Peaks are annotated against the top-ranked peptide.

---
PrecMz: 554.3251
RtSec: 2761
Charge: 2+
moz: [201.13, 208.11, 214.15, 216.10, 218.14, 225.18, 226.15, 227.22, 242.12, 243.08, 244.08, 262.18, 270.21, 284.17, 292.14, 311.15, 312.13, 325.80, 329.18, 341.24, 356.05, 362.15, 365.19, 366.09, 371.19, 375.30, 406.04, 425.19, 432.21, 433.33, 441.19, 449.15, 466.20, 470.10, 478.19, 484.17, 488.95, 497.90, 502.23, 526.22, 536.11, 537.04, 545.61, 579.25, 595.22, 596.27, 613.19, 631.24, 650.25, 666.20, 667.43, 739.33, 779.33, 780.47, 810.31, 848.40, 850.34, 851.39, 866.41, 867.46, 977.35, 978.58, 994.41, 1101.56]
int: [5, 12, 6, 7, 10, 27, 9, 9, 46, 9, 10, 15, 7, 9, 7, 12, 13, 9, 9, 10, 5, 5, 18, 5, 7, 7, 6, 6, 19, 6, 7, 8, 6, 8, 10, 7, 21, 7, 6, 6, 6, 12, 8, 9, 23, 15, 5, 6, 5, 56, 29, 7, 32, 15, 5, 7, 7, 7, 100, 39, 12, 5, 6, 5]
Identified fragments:
y2: 218.14
y3: 365.19
y4: 478.19
y5: 579.25
y6: 666.20
y7: 779.33
y8: 866.41
y9: 994.41
y9^2: 497.90
b2: 242.12
b3: 329.18
y2-17: 201.13
y8-18: 848.40
y9-18^2: 488.95
b2-17: 225.18
b3-18: 311.15
b3-17: 312.13
b4-17: 425.19
b6-17: 613.19
a2: 214.15
y3 13C: 366.09
y7 13C: 780.47
y8 13C: 867.46
Peptide candidates:
#1 LQSLSTLFAK [secure]
Modifications: none | Elemental formula: C51H86N12O15 | Calculated mass: 1106.6336 Da | Intensity explained: 56% | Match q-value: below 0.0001 | Protein's organism: Bacillus subtilis | Order not fixed by the main ion series: A9-K10

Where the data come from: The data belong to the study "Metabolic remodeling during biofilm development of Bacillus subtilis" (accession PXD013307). The specimen is from Bacillus subtilis subsp. subtilis NCIB 3610 = ATCC 6051 = DSM 10. Recorded for this sample: strain: NCIB 3610; material: pellicle biofilm cells; time: 32 h. The proteins underwent trypsin digestion. How were the ions fragmented? By HCD. Fragments were measured at unit resolution, so match them within 0.5 m/z.